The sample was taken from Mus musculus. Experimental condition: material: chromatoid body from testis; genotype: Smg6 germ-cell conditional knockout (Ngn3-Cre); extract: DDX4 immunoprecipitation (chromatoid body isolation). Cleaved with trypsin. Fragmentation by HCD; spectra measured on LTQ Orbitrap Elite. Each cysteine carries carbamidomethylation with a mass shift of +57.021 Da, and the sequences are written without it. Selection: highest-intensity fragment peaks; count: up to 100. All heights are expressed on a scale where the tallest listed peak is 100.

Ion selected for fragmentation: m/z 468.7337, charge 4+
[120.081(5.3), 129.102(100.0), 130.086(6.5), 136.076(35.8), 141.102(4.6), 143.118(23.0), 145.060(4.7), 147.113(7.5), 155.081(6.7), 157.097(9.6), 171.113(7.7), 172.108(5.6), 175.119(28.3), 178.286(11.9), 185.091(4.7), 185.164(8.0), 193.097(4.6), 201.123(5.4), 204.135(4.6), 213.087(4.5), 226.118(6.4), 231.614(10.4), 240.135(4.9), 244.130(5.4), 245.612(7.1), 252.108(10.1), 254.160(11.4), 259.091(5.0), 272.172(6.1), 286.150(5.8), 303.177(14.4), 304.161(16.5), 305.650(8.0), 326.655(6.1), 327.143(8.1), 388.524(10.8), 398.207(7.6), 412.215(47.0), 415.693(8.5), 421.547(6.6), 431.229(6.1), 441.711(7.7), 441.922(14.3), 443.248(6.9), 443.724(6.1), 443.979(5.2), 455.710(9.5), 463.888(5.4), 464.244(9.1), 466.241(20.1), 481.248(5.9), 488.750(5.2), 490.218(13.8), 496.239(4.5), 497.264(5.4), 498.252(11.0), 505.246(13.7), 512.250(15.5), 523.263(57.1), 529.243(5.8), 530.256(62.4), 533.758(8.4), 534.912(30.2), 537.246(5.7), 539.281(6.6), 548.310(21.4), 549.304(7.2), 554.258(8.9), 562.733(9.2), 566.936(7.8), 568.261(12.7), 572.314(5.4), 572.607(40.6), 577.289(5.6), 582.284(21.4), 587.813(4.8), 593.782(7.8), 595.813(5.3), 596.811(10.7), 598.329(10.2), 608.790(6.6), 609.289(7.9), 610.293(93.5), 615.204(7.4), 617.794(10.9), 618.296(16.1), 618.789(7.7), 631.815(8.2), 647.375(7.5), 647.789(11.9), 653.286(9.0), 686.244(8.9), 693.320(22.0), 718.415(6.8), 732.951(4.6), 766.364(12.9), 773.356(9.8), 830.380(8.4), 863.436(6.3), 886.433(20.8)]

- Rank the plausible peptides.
  HNTHYIKDPGVSGYQR
Match confidence: 99%

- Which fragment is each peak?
  136.076 -> Imm-Y, 175.119 -> y(1), 226.118 -> internal GVS-H2O, 244.130 -> internal GVS, 245.612 -> b(4)^2, 252.108 -> b(2), 286.150 -> y(2)-NH3, 303.177 -> y(2), 305.650 -> y(5)^2, 327.143 -> b(5)^2, 388.524 -> b(10)^3, 421.547 -> b(11)^3, 466.241 -> y(3), 490.218 -> b(4), 496.239 -> b(8)-H2O^2, 505.246 -> b(8)^2, 523.263 -> y(4), 582.284 -> b(10)^2, 610.293 -> y(5), 631.815 -> b(11)^2, 766.364 -> b(6), 863.436 -> y(8)

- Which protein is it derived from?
  EF-hand calcium-binding domain-containing protein 5 (Efcab5, A0JP43), residues 33 to 48.

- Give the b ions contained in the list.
  b2, b4, b5, b6, b8, b10 and b11.

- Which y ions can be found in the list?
  y1, y2, y3, y4, y5 and y8.

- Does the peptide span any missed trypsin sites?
  1; cleavage was missed after K7.